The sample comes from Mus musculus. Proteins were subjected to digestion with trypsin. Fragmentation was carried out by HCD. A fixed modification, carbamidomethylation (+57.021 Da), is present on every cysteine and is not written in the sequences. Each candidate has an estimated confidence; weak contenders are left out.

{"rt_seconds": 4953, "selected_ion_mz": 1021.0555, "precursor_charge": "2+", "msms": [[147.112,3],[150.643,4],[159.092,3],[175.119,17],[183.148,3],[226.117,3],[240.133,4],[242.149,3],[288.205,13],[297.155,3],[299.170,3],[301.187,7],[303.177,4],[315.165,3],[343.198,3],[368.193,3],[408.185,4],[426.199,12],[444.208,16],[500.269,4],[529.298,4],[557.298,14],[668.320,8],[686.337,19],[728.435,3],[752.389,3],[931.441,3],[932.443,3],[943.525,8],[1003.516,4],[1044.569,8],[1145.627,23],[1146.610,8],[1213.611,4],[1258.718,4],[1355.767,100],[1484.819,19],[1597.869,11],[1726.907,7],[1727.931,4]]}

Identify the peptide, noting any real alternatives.
GEKELEPITTSQALQIAGR
Match confidence: 99%

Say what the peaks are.
mz,ion
175.12,y1
303.18,y3
728.44,y7
943.53,y9
1044.57,y10
1145.63,y11
1258.72,y12
1355.77,y13
1484.82,y14
1597.87,y15
1726.91,y16
315.17,b3
444.21,b4
557.30,b5
686.34,b6
297.16,b3-H2O
426.20,b4-H2O
668.32,b6-H2O
529.30,a5
242.15,int(LQ)
500.27,int(EKEL)

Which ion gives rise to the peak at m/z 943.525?
The peak at m/z 943.525 is y9: the last 9 residues (SQALQIAGR), charge 1+.

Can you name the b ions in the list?
b3, b4, b5 and b6.

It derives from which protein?
ATP-dependent RNA helicase SUPV3L1, mitochondrial (Supv3l1, Q80YD1), residues 452 to 470.